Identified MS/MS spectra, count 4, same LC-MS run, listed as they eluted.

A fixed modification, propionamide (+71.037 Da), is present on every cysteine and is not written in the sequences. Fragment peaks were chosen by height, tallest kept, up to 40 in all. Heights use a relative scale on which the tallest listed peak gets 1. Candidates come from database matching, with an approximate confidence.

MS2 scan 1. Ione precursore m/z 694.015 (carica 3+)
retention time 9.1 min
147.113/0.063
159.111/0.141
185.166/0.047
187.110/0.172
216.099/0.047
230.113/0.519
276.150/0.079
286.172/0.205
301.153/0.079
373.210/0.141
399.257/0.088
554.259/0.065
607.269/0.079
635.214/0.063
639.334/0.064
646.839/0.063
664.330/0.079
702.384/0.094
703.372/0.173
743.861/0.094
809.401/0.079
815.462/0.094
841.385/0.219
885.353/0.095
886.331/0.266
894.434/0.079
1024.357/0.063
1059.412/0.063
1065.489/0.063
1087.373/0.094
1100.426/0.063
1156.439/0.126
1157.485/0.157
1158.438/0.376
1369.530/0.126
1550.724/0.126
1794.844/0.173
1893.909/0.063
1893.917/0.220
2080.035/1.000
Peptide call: SVVLMSHLGRPDGNPM(ox)PEK (confidence 0.85)
Modifications: oxidation on M16; Elemental formula: C88H146N26O28S2; Cleavages seen: 8 of 18; Stretches of unproven order: S1-V2, S6-D12, G13-M16
Marked peaks:
- y1, 147.113
- y2, 276.150
- y3, 373.210
- y14, 1550.724
- y15^2, 841.385
- y16, 1794.844
- y17, 1893.917
- b2, 187.110
- b3, 286.172
- b4, 399.257
- b12^2, 646.839
- b17-17^2, 894.434
- a2, 159.111

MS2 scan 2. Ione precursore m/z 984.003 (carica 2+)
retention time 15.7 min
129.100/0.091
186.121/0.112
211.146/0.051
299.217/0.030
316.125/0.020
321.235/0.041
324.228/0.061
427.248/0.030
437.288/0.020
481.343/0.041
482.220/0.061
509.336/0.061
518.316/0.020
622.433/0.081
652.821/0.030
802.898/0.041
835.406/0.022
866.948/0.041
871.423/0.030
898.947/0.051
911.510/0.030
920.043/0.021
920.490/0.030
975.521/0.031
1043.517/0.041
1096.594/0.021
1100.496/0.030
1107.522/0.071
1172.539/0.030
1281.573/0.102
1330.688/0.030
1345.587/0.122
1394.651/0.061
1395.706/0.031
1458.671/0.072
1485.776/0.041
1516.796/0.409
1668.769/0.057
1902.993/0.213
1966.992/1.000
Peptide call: IGKPIICATQM(ox)LESM(ox)TK (confidence 0.90)
Modifications: oxidation on M11 and oxidation on M15; Elemental formula: C83H147N21O27S3; Cleavages seen: 6 of 16; Stretches of unproven order: I1-G2, P4-I5, C7-A8, T9-E13, S14-K17
Marked peaks:
- y4, 482.220
- y9, 1100.496
- y11, 1345.587
- y12, 1458.671
- y14, 1668.769
- y15^2, 898.947
- b5, 509.336
- b6, 622.433
- b13, 1485.776
- y11-64, 1281.573
- y15-64^2, 866.948
- precursor, 1966.992

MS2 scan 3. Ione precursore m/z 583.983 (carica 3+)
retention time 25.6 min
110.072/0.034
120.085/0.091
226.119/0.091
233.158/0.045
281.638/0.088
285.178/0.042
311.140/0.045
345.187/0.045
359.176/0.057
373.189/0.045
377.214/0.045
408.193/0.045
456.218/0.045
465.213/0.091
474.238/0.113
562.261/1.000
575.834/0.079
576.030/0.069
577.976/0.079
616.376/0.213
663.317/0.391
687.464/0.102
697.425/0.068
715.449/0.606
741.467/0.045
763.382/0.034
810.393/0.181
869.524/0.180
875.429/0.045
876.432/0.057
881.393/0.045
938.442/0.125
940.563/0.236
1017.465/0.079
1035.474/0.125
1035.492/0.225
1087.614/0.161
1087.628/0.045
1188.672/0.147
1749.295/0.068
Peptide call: KGVLFAVPGAFTPGCSK (confidence 0.99)
Modifications: only the fixed ones; Elemental formula: C81H128N20O21S; Cleavages seen: 9 of 16; Stretches of unproven order: K1-A6, C15-K17
Marked peaks:
- y3, 408.193
- y4, 465.213
- y5, 562.261
- y5^2, 281.638
- y6, 663.317
- y7, 810.393
- y9, 938.442
- y10, 1035.492
- b6, 616.376
- b7, 715.449
- b9, 869.524
- b10, 940.563
- b11, 1087.628
- b12, 1188.672
- y10-18, 1017.465
- precursor-18^3, 577.976
- int PGA, 226.119
- int PGAF, 373.189
- int PGAFT, 474.238

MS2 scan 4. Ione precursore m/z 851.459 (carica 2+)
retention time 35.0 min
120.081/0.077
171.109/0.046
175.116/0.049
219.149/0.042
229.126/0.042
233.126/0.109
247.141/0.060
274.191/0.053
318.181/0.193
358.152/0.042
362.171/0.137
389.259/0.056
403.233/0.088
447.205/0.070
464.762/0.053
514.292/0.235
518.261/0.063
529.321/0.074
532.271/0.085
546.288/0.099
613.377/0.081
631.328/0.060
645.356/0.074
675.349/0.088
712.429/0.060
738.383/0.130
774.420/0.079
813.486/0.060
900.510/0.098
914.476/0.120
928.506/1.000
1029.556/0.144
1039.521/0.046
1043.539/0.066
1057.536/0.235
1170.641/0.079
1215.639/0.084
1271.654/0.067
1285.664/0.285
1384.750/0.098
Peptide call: AVFVDLEPTVIDEVR (confidence 0.98)
Modifications: none; Elemental formula: C77H124N18O25; Cleavages seen: 9 of 14; Stretches of unproven order: A1-F3, P8-I11
Marked peaks:
- y1, 175.116
- y2, 274.191
- y3, 403.233
- y4, 518.261
- y8, 928.506
- y8^2, 464.762
- y9, 1057.536
- y10, 1170.641
- y11, 1285.664
- y12, 1384.750
- b3, 318.181
- b5, 532.271
- b6, 645.356
- int FVD, 362.171
- immonium F, 120.081

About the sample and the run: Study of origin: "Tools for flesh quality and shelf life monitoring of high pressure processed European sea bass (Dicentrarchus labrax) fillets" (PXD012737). Sample source (organism): Dicentrarchus labrax. Myofibrillar (Tris/DTT/SDS) or sarcoplasmic (Tris) muscle extracts, acrylamide alkylation, short-GeLC in-gel trypsin digestion, C18 cleanup; nanoLC ChromXP C18 45 min gradient, TripleTOF 5600, IDA library of pooled mixture then SWATH per pool. Experimental condition: run type: pooled QC. The peptides come from proteins digested with trypsin. Instrument used: TripleTOF 5600.